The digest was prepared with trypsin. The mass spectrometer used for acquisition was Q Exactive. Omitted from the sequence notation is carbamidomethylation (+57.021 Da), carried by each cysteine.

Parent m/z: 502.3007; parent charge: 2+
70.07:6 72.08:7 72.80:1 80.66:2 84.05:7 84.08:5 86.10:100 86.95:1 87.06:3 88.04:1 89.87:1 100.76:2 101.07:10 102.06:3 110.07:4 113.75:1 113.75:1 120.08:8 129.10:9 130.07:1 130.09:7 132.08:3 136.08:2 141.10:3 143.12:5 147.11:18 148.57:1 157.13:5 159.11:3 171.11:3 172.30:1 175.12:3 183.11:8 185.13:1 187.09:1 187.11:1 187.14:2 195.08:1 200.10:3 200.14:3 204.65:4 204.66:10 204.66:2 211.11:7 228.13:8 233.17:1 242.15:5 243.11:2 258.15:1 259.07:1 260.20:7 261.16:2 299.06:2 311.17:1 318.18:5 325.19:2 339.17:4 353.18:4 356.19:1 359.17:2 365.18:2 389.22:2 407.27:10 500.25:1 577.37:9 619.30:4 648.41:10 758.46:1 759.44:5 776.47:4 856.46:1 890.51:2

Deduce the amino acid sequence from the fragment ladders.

From precursor m/z 502.3007 and charge 2+, the neutral mass comes to 1002.587 Da.

The y ions, taken from the C-terminus, build up from water plus a proton (19.018):
y1 147.11: +128.09 = K
y2 260.20: +113.09 = L/I
y3 407.27: +147.07 = F
y5 577.37: +170.10 = possibly A + V, or G + L/I
y6 648.41: +71.04 = A
y7 776.47: +128.06 = Q
y8 890.51: +114.04 = N
Subtracting the last y ion from MH+: 113.08 = L/I

b fragments, read from the N-terminus, starting with one proton (1.007):
b2 228.13: +227.12 = possibly A + R, or L/I + N, or Q + V
b3 356.19: +128.06 = Q

Combined: LNQA[170.10]FLK. These steps give only the mass of each gap. Any L could be I.

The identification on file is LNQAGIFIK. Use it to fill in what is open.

- GI: calculated 170.106, observed 170.10
Its calculated mass is 1002.586 Da, and the precursor gives 1002.587.

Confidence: 99%
Peaks accounted for: 147.11: y1 +K; 260.20: y2 +I; 407.27: y3 +F; 577.37: y5 +GI; 648.41: y6 +A; 776.47: y7 +Q; 890.51: y8 +N; 228.13: b2 +LN; 356.19: b3 +Q; 129.10: y1-H2O; 130.09: y1-NH3; 759.44: y7-NH3; 211.11: b2-NH3; 339.17: b3-NH3; 200.14: a2; 143.12: int. GI-CO; 171.11: int. GI; 200.10: int. QA; 233.17: int. IF-CO; 242.15: int. AGI; 243.11: int. NQ; 261.16: int. IF; 318.18: int. GIF; 389.22: int. AGIF; 84.05: immonium Q-NH3; 84.08: immonium K-NH3; 86.10: immonium L/I; 87.06: immonium N; 101.07: immonium Q; 120.08: immonium F